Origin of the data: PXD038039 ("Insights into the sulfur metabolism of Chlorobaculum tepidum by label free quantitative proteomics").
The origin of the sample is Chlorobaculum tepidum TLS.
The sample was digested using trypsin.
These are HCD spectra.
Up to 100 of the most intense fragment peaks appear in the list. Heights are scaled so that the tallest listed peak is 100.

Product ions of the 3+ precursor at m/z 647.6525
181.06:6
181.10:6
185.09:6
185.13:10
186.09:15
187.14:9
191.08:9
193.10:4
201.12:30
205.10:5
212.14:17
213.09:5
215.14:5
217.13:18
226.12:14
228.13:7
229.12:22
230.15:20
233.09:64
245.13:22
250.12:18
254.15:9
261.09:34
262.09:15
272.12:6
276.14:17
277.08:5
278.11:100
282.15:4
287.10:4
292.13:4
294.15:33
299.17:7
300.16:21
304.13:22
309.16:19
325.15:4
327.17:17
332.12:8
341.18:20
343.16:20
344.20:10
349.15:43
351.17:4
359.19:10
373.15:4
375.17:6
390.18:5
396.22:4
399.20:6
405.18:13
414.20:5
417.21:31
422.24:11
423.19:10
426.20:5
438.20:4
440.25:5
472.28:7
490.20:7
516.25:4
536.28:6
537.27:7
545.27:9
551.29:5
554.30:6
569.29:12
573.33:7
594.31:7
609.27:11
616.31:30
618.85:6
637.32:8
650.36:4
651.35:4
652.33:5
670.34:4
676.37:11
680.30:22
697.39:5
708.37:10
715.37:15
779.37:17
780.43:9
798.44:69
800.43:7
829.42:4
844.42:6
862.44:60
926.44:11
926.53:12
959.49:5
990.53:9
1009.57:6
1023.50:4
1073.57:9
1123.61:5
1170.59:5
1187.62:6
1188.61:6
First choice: YNAIDLNM[+15.9949]KPQTIEM[+15.9949]K
ID confidence: very strong
Lower-ranked matches: none in contention
Elemental formula: C83H137N21O28S2
Monoisotopic mass: 1939.9383 Da
Backbone bonds with an ion: 8 of 15
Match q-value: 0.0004
Protein's organism: Chlorobaculum tepidum
Neutral mass: 1939.936 Da
Fragment annotation:
* 278.11 = b2
* 798.44 = y7-CH4SO
* 862.44 = y7
* 349.15 = b3
* 261.09 = b2-NH3
* 294.15 = y2
* 300.16 = int(AID)
* 230.15 = y2-CH4SO
* 343.16 = int(DLN)
* 309.16 = int(PQT-H2O)
* 250.12 = a2
* 327.17 = int(PQT)
* 276.14 = y2-H2O
* 405.18 = y3-H2O
* 926.53 = y8-CH4SO
* 569.29 = int(PQTIE)
* 423.19 = y3
* 359.19 = y3-CH4SO
* 990.53 = y8
* 1073.57 = y9-CH4SO
* 637.32 = y5
* 332.12 = b3-NH3
* 472.28 = y4-CH4SO
* 490.20 = int(DLNM[+15.9949])
* 299.17 = int(NAI)
* 573.33 = y5-CH4SO
* 844.42 = y7-H2O
* 536.28 = y4
* 1188.61 = y10-CH4SO iso1
* 375.17 = int(LNM[+15.9949])
* 1187.62 = y10-CH4SO
* 390.18 = int(NM[+15.9949]K)
* 440.25 = int(PQTI)
* 414.20 = int(NAID)
Probable co-eluting peptide: VGDPFVAGNSM[+15.9949]GK (2+), giving b3 272.12, y3 351.17, y4 438.20, b5 516.25, y6 609.27, y7 680.30, y8 779.37, y9 926.44, y10 1023.50